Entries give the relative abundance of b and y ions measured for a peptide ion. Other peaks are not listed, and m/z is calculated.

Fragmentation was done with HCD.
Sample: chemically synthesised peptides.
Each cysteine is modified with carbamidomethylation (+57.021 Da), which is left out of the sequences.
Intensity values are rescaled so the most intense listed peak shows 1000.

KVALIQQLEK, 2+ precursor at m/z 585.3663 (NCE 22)
147.113/130 y1
228.171/280 b2
276.155/90 y2
299.208/70 b3
389.239/40 y3
391.250/30 b7²⁺
412.292/140 b4
512.313/30 b9²⁺
517.298/60 y4
521.319/50 y9²⁺
525.376/170 b5
645.357/240 y5
653.434/60 b6
758.441/280 y6
781.493/30 b7
871.525/180 y7
894.577/80 b8
942.562/1000 y8
1023.620/200 b9
1041.630/700 y9

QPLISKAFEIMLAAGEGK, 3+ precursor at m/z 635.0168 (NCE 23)
204.134/118 y2
323.182/118 y7²⁺
388.702/177 y8²⁺
390.198/353 y4
445.244/118 y9²⁺
461.235/471 y5
532.273/941 y6
645.357/1000 y7
726.382/235 y14²⁺
776.397/647 y8
782.924/118 y15²⁺
839.466/118 y16²⁺
889.481/177 y9

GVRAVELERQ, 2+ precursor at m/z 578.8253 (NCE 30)
147.076/913 y1
157.097/87 b2
303.178/348 y2
313.198/174 b3
384.235/43 b4
432.220/87 y3
483.304/65 b5
500.780/65 y8²⁺
505.791/1000 b9²⁺
545.304/326 y4
612.346/370 b6
674.347/239 y5
725.430/152 b7
773.415/152 y6
844.452/370 y7
854.473/457 b8
1010.574/130 b9

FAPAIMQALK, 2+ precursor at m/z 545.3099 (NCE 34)
147.113/120 y1
219.113/140 b2
260.197/70 y2
316.166/20 b3
331.234/80 y3
387.203/20 b4
436.257/1000 y8²⁺
459.293/80 y4
471.776/20 y9²⁺
590.333/310 y5
703.417/540 y6
774.454/540 y7
871.507/400 y8
942.544/20 y9

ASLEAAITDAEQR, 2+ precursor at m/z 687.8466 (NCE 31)
159.076/60 b2
175.119/170 y1
272.160/70 b3
303.178/210 y2
401.203/170 b4
432.220/40 y3
472.240/140 b5
503.257/430 y4
543.277/140 b6
618.284/250 y5
656.361/70 b7
719.332/1000 y6
832.416/770 y7
903.453/810 y8
974.490/730 y9
1103.533/310 y10
1216.617/30 y11

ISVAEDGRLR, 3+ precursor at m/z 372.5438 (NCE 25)
175.119/20 y1
201.123/50 b2
251.166/130 y4²⁺
308.680/30 y5²⁺
373.201/30 y6²⁺
408.720/180 y7²⁺
458.254/440 y8²⁺
501.326/10 y4
501.770/1000 y9²⁺

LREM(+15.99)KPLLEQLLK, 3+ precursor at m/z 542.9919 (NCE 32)
147.113/680 y1
260.197/290 y2
270.192/140 b2
337.686/110 b5²⁺
373.281/80 y3
386.213/200 b6²⁺
399.235/190 b3
442.755/280 b7²⁺
477.305/790 y8²⁺
499.297/250 b8²⁺
501.340/160 y4
546.270/410 b4
563.818/250 b9²⁺
614.870/60 y10²⁺
627.847/560 b10²⁺
630.382/550 y5
674.365/740 b5
679.392/50 y11²⁺
684.389/520 b11²⁺
740.931/140 b12²⁺
743.466/1000 y6
771.418/20 b6
856.550/450 y7
884.502/70 b7
953.603/590 y8
997.586/70 b8
1126.629/20 b9
1254.688/20 b10

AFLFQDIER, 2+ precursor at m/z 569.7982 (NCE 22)
175.119/70 y1
219.113/690 b2
304.162/90 y2
332.197/460 b3
417.246/60 y3
460.745/590 y7²⁺
479.265/100 b4
532.273/180 y4
534.280/130 y8²⁺
607.324/60 b5
660.331/490 y5
807.400/1000 y6
920.484/690 y7

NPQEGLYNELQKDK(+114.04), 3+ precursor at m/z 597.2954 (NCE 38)
131.081/40 y1²⁺
212.103/210 b2
261.156/570 y1
340.162/430 b3
376.183/570 y2
469.204/240 b4
504.278/1000 y3
526.226/430 b5
632.336/420 y4
639.310/750 b6
745.420/450 y5
802.373/350 b7
874.463/240 y6
916.416/130 b8
988.506/90 y7
1045.458/90 b9

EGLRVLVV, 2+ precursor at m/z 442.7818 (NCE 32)
118.086/510 y1
187.071/20 b2
217.155/240 y2
278.166/40 b5²⁺
330.239/90 y3
334.708/30 b6²⁺
456.257/140 b4
555.325/260 b5
585.408/40 y5
668.409/1000 b6
698.492/30 y6
755.514/70 y7
767.477/430 b7